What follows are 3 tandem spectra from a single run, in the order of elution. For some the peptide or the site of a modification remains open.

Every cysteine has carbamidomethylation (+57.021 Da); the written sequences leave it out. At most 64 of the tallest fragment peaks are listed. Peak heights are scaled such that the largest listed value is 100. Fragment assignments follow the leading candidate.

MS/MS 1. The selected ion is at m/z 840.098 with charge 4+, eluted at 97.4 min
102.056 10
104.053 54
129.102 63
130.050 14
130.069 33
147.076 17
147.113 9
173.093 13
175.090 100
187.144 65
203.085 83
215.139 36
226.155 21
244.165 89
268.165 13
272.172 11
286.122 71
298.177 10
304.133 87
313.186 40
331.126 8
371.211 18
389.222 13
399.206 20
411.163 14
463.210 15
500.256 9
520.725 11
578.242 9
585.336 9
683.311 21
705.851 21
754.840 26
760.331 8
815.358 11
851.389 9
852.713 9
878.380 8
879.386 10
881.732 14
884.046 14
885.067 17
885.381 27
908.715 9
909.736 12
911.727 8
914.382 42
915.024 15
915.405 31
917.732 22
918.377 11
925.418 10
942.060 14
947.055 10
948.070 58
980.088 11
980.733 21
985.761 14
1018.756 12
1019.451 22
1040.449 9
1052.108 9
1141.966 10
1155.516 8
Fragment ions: y1 (147.113) | y2 (244.165) | y3 (411.163) | y6 (683.311) | y8 (925.418) | y8 2+ (463.210) | y9 (1040.449) | y9 2+ (520.725) | y10 2+ (578.242) | y25 3+ (947.055) | y26 3+ (980.733) | y28 3+ (1052.108) | b2 (203.085) | b3 (304.133) | y1-H2O (129.102) | y2-H2O (226.155) | y3-H3PO4 (313.186) | y6-H3PO4 (585.336) | y20-H3PO4 2+ (1141.966) | b3-H2O (286.122) | b4-H2O (399.206) | b5-H2O (500.256) | a2 (175.090) | p-H3PO4 4+ (815.358) | internal AT (173.093) | internal TL-CO (187.144) | internal TL (215.139) | internal SGGE (331.126) | imm(E) (102.056) | imm(M) (104.053)
Likeliest peptide: MATLTSGGEKPNKDLES(ph)CSDDDNQGSKS(ph)PK picked at isotope +1
Match probability: 0.45
Could also be: MATLTSGGEKPNKDLESCS(ph)DDDNQGSKS(ph)PK picked at isotope +1 (confidence 0.35)
Too few site-determining ions to place the modification firmly.
Neutral mass: 3356.363 Da (M+1 peak)

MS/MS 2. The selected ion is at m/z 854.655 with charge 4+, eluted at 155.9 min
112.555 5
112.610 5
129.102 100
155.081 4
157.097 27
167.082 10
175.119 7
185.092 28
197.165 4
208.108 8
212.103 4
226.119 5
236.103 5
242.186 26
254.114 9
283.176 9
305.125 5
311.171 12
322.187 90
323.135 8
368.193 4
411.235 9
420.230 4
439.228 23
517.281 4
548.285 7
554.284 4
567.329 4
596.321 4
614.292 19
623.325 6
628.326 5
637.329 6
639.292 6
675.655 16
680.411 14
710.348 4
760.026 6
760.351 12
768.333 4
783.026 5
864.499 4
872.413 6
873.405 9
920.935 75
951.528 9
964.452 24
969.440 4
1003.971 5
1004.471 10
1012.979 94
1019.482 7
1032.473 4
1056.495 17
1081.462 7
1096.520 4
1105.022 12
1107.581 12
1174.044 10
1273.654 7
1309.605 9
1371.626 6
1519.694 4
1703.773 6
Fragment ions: y1 (175.119) | y2 (322.187) | y5 (639.292) | y6 (768.333) | y9 (1081.462) | y16 2+ (872.413) | y17 2+ (920.935) | y17 3+ (614.292) | y18 2+ (964.452) | y19 2+ (1012.979) | y19 3+ (675.655) | y20 2+ (1056.495) | y21 2+ (1105.022) | b2 (242.186) | b8 (680.411) | b10 (864.499) | b11 (951.528) | y19-H2O 2+ (1003.971) | y19-NH3 2+ (1004.471) | b13-H3PO4 (1107.581) | b15-H2O (1371.626) | internal GV-CO (129.102) | internal PG (155.081) | internal GV (157.097) | internal PS-H2O (167.082) | internal PS (185.092) | internal PGG (212.103) | internal GAP (226.119) | internal KPG (283.176) | internal PGGV (311.171) | internal PGGVG (368.193) | internal PGGVGA (439.228)
Likeliest peptide: LKPGGVGAPSSSS(ph)PSPSPSARPGPPPSEEAMDFR picked at isotope +2
Match probability: 0.60
Could also be: LKPGGVGAPSSS(ph)SPSPSPSARPGPPPSEEAMDFR picked at isotope +2 (confidence 0.20)
Too few site-determining ions to place the modification firmly.
From protein: Symplekin (SYMPK, Q92797)
Position in protein: 1159-1192
Taxon: Homo sapiens
Neutral mass: 3414.591 Da (M+2 peak)

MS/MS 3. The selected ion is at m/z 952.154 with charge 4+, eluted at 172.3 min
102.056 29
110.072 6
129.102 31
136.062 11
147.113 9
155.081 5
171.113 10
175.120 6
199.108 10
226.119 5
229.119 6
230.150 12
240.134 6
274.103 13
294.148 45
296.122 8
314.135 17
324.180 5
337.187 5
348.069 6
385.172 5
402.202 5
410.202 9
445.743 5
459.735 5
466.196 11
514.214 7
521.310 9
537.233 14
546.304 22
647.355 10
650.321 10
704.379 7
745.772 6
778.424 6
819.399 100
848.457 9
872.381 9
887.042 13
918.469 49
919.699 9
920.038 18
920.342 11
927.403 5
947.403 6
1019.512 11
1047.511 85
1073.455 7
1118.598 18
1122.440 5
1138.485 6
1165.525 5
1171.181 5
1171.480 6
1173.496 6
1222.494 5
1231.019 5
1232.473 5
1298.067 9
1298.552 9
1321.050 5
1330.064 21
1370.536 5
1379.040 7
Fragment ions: y1 (147.113) | y2 (294.148) | y4 (466.196) | y5 (537.233) | y6 (650.321) | y7 (778.424) | y10 (1165.525) | y18 2+ (1122.440) | y20 2+ (1222.494) | y23 2+ (1379.040) | y23 3+ (919.699) | y30 3+ (1173.496) | b4 (546.304) | b5 (647.355) | b5 2+ (324.180) | b6 (704.379) | b7 (819.399) | b7 2+ (410.202) | b8 (918.469) | b8 2+ (459.735) | b9 (1047.511) | y1-H2O (129.102) | y2-CH4SO (230.150) | y4-CH4SO (402.202) | y15-H3PO4 2+ (872.381) | y18-H3PO4 2+ (1073.455) | y21-H3PO4 2+ (1231.019) | y23-H3PO4 2+ (1330.064) | y23-NH3 2+ (1370.536) | a9 (1019.512) | p-NH3 4+ (947.403) | internal PT-CO (171.113) | internal PT (199.108) | internal VE (229.119) | internal TGD (274.103) | internal PTD-H2O (296.122) | internal PTD (314.135) | internal PTDA (385.172) | internal PTDAE (514.214) | imm(E) (102.056) | imm(H) (110.072) | y23 3+ isotope (920.038)
Likeliest peptide: REFITGDVEPTDAESEWHS(ph)ENEEEEKLAGDM(ox)K picked at isotope +2
Match probability: 0.90
Could also be: REFITGDVEPTDAES(ph)EWHSENEEEEKLAGDM(ox)K picked at isotope +2 (confidence 0.10)
Too few site-determining ions to place the modification firmly.
Modified residues: phosphorylation on S19 and oxidation on M31
Theoretical neutral mass: 3802.5829 Da
From protein: Nucleosome assembly protein 1-like 4 (NAP1L4, Q99733)
Position in protein: 107-138
Taxon: Homo sapiens
Neutral mass: 3804.587 Da (M+2 peak)

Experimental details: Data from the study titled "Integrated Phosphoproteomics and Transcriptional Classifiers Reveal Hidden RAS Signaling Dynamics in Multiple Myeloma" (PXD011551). Species: Homo sapiens. Conditions of this sample: health: multiple myeloma; strain: MM.1S; extract: phosphopeptide enrichment (Fe3+-IMAC). Digestion enzyme: trypsin. Which instrument and fragmentation? Q Exactive Plus and HCD.